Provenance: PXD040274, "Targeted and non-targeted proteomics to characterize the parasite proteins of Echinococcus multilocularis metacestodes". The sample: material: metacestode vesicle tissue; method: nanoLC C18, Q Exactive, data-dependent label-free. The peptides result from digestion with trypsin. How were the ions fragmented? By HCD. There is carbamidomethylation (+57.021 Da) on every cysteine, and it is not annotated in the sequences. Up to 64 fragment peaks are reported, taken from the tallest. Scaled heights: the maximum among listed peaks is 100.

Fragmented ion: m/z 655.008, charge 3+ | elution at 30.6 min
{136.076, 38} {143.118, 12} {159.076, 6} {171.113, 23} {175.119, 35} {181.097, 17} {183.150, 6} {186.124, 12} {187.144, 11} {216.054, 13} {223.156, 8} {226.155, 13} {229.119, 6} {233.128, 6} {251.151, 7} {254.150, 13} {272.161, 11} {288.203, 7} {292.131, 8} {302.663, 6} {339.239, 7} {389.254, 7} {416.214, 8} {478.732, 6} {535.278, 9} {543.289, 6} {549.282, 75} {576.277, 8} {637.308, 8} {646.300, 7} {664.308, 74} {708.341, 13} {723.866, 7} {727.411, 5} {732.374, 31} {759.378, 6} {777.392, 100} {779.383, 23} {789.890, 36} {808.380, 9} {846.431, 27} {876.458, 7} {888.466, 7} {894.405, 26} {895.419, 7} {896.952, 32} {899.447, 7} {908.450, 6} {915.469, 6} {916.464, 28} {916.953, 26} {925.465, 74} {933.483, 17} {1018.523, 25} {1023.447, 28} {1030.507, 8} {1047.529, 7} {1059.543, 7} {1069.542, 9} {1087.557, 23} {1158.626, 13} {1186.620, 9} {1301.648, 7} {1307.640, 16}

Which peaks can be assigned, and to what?
777.392 y(6) | 549.282 y(4) | 664.308 y(5) | 925.465 y(16)²⁺ | 136.076 immonium Y | 789.890 y(13)²⁺ | 175.119 y(1) | 896.952 y(15)²⁺ | 732.374 y(12)²⁺ | 916.464 y(8)-NH3 | 846.431 y(14)²⁺ | 916.953 y(16)-NH3²⁺ | 1087.557 b(10) | 171.113 b(2) | 933.483 y(8) | 1307.640 y(11) | 1158.626 a(11) | 254.150 b(3)-H2O | 143.118 a(2) | 186.124 y(3)-H2O²⁺ | 272.161 b(3) | 535.278 b(10)-H2O²⁺ | 1186.620 b(11) | 1069.542 b(10)-H2O | 1030.507 y(9)-NH3 | 646.300 y(5)-H2O | 389.254 y(3) | 1047.529 y(9) | 876.458 y(7) | 723.866 y(12)-NH3²⁺ | 288.203 y(2) | 159.076 int GT | 759.378 y(6)-H2O | 229.119 int LD | 915.469 y(8)-H2O

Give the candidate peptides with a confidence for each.
LGTLDRPYNGVIDCTIR
Posterior probability: 0.99

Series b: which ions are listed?
b2, b3, b10 and b11.

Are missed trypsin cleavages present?
No site was missed.

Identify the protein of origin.
ADP/ATP translocase (A0A068Y8Z3), residues 84 to 100.